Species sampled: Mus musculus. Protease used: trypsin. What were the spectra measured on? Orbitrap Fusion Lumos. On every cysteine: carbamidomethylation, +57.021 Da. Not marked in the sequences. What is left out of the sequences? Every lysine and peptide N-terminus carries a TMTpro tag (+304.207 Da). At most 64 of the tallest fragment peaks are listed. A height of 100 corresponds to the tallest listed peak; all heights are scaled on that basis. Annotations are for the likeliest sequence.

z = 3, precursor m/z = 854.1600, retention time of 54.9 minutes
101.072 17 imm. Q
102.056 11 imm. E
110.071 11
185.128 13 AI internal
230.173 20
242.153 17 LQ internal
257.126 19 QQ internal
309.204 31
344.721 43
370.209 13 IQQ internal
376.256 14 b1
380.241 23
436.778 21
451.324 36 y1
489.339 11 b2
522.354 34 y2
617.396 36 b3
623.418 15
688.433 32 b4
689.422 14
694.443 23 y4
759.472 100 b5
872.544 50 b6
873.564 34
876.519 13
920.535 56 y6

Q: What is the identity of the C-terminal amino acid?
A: The residue is lysine (K).

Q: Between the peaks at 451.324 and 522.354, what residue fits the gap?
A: They sit 71.030 apart, and that matches alanine (A) (residue mass 71.037).

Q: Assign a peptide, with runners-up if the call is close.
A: ALQAAIQQLAEAQPEATAK
Estimated confidence: 99%

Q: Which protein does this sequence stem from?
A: Stalled ribosome sensor GCN1 (Gcn1, E9PVA8), residues 69 to 87.

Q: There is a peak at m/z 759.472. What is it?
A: The ion at m/z 759.472 is b5, corresponding to the first 5 residues (ALQAA), charge 1+.

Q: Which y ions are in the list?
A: y1, y2, y4 and y6.